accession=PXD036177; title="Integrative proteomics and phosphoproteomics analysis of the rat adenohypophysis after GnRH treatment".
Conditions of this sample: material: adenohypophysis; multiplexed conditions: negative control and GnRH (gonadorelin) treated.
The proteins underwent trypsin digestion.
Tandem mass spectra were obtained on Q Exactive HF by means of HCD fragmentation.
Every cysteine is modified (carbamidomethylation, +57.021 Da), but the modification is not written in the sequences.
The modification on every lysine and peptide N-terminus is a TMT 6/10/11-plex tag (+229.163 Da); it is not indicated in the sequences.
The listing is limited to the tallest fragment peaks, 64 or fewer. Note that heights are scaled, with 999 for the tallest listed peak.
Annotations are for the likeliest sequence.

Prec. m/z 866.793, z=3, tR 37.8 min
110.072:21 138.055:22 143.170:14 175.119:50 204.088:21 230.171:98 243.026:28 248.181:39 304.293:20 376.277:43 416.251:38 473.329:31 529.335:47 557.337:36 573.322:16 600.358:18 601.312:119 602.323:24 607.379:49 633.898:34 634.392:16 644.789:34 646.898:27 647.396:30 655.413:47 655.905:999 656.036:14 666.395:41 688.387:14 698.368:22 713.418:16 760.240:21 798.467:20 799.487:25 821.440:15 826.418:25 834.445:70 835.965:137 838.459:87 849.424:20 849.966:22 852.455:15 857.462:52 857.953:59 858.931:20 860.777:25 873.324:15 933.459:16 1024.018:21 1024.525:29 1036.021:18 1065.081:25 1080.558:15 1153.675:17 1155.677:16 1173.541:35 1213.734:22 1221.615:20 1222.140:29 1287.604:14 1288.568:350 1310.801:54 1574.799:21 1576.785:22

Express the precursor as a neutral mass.
Multiplying (m/z − 1.00728) by 3 gives a neutral mass of 2597.357 Da.

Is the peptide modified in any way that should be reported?
Modifications to report: none.

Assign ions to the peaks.
y10++ = 655.905 | b8 = 1288.568 | whole tag = 230.171 | y10 = 1310.801 | y1 = 175.119 | y9++ = 607.379 | b2 = 529.335 | b3 = 666.395 | b1 = 416.251 | y5 = 557.337 | b7 = 1173.541 | b8++ = 644.789 | y10-NH3++ = 647.396 | y10-H2O++ = 646.898 | b4 = 826.418 | imm H = 110.072 | y11++ = 713.418

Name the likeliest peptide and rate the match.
{"WLHCMTDDPPTTKPLTAR": "almost certain, 99%"}

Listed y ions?
y1, y5, y9, y10 and y11.

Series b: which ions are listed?
b1, b2, b3, b4, b7 and b8.

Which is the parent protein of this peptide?
NADH dehydrogenase [ubiquinone] 1 alpha subcomplex subunit 12 (Ndufa12, F1LXA0), residues 93 to 110; number of other genes with the same peptide: 1.

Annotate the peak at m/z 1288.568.
The peak at m/z 1288.568 comes from b8, that is, the first 8 residues (WLHCMTDD), charge 1+.